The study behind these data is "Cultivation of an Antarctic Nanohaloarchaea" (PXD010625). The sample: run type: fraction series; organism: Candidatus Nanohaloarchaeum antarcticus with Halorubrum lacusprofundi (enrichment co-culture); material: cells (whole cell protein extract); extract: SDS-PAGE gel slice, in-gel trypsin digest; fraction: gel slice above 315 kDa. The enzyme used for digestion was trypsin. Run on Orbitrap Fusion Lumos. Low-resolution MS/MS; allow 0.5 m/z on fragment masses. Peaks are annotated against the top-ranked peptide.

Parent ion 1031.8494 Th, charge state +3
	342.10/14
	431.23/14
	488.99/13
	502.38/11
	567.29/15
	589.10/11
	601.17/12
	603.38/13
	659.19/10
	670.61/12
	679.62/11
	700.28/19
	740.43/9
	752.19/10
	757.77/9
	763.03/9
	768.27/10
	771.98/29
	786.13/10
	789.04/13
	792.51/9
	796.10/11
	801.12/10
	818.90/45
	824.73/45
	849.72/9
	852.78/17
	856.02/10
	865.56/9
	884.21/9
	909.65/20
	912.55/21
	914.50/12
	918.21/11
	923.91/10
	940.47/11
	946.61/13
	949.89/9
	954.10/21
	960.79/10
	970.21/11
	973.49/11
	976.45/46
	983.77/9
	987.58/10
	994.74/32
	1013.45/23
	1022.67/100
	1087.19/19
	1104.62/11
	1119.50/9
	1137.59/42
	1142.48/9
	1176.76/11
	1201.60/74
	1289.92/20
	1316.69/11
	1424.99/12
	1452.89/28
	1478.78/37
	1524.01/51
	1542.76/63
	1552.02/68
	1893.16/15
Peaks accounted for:
mz,ion
431.23,y(4)+
502.38,y(5)+ +A
976.45,y(9)+
488.99,y(9)++
1104.62,y(11)+ +GA
1201.60,y(12)+ +P
1316.69,y(13)+ +D
1542.76,y(15)+ +PE
771.98,y(15)++
909.65,b(9)+
1022.67,b(10)+ +I
1176.76,b(12)+ +PG
589.10,b(12)++
1289.92,b(13)+ +L
1452.89,b(14)+ +Y
1552.02,b(15)+ +V
1893.16,b(18)+ +PED
763.03,y(15)-H2O++
994.74,a(10)+
Possible identities:
1) VVRPTGELGIPGLYVPEDPGAPDDM(ox)AAQGR [firm, 99%]
Chemical formula: C134H213N37O45S
Precursor error: +0.9 ppm
Bond coverage: 12 of 29
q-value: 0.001
Measured neutral mass: 3092.526 Da